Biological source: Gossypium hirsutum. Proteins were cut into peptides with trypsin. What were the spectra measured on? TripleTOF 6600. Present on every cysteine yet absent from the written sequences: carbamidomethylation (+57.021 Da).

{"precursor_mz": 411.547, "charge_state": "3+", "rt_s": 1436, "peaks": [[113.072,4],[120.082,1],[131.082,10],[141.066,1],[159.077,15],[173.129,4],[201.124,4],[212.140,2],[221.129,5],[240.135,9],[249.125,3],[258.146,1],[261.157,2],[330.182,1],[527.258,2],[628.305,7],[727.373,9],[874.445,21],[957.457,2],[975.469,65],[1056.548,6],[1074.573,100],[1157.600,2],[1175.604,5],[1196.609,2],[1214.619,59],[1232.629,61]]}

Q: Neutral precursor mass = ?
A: With 1.00728 as the proton mass, (m/z − 1.00728) × 3 = 1231.619 Da.

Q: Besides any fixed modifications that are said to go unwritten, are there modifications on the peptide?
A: Modifications to report: none.

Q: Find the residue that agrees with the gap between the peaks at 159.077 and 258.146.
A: The spacing comes out at 99.069. That corresponds to valine (V), residue mass 99.068.

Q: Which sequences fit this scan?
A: GTVTFVTHENK (firm, 99%)

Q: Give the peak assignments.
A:
- y2, 261.157
- y2 2+, 131.082
- y4, 527.258
- y5, 628.305
- y6, 727.373
- y7, 874.445
- y9, 1074.573
- y10, 1175.604
- b2, 159.077
- b3, 258.146
- y9-H2O, 1056.548
- y10-H2O, 1157.600
- b2-H2O, 141.066
- b3-H2O, 240.135
- parent, 1232.629
- internal TV-CO, 173.129
- internal TV, 201.124
- internal TF-CO, 221.129
- internal TF, 249.125
- F immonium, 120.082

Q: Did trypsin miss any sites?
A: No, none.